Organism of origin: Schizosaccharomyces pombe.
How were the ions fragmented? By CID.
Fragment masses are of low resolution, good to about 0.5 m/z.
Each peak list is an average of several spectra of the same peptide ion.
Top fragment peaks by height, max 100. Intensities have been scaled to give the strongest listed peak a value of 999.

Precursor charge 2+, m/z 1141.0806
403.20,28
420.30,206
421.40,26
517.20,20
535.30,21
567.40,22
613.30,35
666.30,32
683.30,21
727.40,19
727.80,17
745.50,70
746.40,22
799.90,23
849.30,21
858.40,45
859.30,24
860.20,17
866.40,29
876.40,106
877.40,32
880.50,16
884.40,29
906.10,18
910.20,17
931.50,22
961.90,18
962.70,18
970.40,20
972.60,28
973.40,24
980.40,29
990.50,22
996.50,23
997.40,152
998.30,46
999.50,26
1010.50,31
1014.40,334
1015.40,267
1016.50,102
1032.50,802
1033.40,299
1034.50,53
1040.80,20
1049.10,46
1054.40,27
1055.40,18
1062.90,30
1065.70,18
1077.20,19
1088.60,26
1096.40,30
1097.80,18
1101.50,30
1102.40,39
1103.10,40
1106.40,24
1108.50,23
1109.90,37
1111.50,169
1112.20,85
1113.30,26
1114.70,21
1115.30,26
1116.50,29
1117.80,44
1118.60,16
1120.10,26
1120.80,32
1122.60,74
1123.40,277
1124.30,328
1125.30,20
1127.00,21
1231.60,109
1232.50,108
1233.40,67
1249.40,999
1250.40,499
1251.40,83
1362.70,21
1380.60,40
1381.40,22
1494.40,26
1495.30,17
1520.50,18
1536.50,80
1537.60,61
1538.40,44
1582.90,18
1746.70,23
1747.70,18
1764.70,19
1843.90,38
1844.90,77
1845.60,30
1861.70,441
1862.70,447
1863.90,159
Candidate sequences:
1) LASAQLVSNLHDMRPLDMNR (0.99)
PTMs: none | Matched intensity: 62% | Source protein: Thiamine thiazole synthase (thi2, P40998) | Residues whose order the peaks leave open: L1-A2, S3-L6, S8-L10, H11-D12, M13-R14, P15-L16, M18-R20
Fragment matches: 420.30 y3 | 421.40 y3 13C | 517.20 y4-H2O | 666.30 b7-NH3 | 683.30 b7 | 799.90 y13^2 | 849.30 y14^2 | 866.40 b9-H2O | 980.40 b10-NH3 | 997.40 b10 | 998.30 b10 13C | 1014.40 y8-H2O | 1015.40 y8-H2O 13C | 1032.50 y8 | 1033.40 y8 13C | 1049.10 y18^2 | 1116.50 b11-H2O | 1231.60 b12-H2O | 1249.40 b12 | 1250.40 b12 13C | 1536.50 b14 | 1537.60 b14 13C | 1746.70 b16 | 1747.70 b16 13C | 1843.90 b17-H2O | 1844.90 b17-NH3 | 1861.70 b17 | 1862.70 b17 13C